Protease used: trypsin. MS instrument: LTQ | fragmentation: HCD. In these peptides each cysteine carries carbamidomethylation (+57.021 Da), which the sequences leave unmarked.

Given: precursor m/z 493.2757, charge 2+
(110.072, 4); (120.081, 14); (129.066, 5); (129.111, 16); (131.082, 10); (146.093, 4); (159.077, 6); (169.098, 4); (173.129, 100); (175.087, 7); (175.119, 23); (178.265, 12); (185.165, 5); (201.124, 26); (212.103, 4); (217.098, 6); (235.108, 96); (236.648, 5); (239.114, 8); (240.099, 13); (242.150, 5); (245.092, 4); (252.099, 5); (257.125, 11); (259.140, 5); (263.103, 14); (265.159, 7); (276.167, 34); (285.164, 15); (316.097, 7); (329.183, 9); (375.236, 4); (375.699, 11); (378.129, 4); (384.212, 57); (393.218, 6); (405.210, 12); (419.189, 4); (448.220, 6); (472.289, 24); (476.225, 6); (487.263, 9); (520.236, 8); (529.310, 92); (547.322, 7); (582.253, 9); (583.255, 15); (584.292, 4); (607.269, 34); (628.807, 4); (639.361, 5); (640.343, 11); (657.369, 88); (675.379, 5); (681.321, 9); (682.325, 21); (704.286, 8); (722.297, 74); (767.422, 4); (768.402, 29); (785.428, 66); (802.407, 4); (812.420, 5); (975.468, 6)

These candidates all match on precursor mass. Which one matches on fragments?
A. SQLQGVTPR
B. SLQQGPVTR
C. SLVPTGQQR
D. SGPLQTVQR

Pick B, SLQQGPVTR. Series b and y, matched ions: 7 for A, 12 for B, 4 for C and 2 for D.

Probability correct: 99%
Peak labels: a(2) at 173.129, y(1) at 175.119, b(2) at 201.124, y(4)++ at 236.648, internal LQ at 242.150, internal QQ at 257.125, y(2)-NH3 at 259.140, y(5)++ at 265.159, y(2) at 276.167, b(3) at 329.183, y(3) at 375.236, y(7)-H2O++ at 384.212, y(7)++ at 393.218, y(4) at 472.289, y(5) at 529.310, y(6)-H2O at 639.361, y(6)-NH3 at 640.343, y(6) at 657.369, y(7)-H2O at 767.422, y(7)-NH3 at 768.402, y(7) at 785.428
Another precursor seems to contribute: DFDSDETR, 2+, precursor 492.70. Ions: b(2) at 263.103, b(3) at 378.129, y(3) at 405.210, y(4) at 520.236, y(5) at 607.269, y(6) at 722.297